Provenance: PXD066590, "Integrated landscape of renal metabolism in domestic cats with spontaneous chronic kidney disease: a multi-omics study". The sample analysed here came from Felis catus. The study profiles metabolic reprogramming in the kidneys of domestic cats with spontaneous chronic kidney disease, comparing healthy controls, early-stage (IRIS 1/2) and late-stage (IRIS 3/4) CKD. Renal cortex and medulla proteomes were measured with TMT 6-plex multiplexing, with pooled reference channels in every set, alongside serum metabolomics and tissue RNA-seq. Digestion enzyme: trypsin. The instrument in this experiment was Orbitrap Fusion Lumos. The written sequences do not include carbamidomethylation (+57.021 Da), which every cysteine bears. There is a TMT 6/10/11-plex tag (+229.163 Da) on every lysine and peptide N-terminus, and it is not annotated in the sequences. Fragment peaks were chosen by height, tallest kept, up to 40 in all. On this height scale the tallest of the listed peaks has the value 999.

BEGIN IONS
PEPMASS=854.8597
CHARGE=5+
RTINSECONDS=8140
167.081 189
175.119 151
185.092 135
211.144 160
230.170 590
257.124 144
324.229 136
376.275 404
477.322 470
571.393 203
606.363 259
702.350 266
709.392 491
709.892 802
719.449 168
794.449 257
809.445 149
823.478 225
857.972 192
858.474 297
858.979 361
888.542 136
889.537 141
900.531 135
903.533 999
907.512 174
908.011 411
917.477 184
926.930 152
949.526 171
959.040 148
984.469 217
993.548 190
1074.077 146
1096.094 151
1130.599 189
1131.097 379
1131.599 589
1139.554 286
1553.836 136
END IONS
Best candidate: DLEDLGGMKPTVVTSSGNPSEPLLSQQQPSLETK (fairly confident)
Formula: C176[13C]12H312N43[15N]3O63S
Calculated mass: 4269.2659 Da
Bond coverage: 10 of 33
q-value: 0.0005
Protein: Anion exchange protein (SLC4A1, A0ABI7ZBZ1)
Location: 202-235
Species: Felis catus
Neutral mass: 4269.262 Da
Fragment ions:
m/z 230.170: whole tag
m/z 324.229: int(PLL)
m/z 376.275: y1
m/z 477.322: y2
m/z 606.363: y3
m/z 702.350: b4
m/z 709.392: b9 2+
m/z 709.892: b9 2+ 13C
m/z 719.449: y4
m/z 857.972: b12 2+
m/z 858.474: b12 2+ 13C
m/z 858.979: b12 2+ 13C2
m/z 903.533: y6
m/z 907.512: b13 2+
m/z 949.526: b14-NH3 2+
m/z 1130.599: b18 2+
m/z 1131.097: b18 2+ 13C
m/z 1131.599: b18 2+ 13C2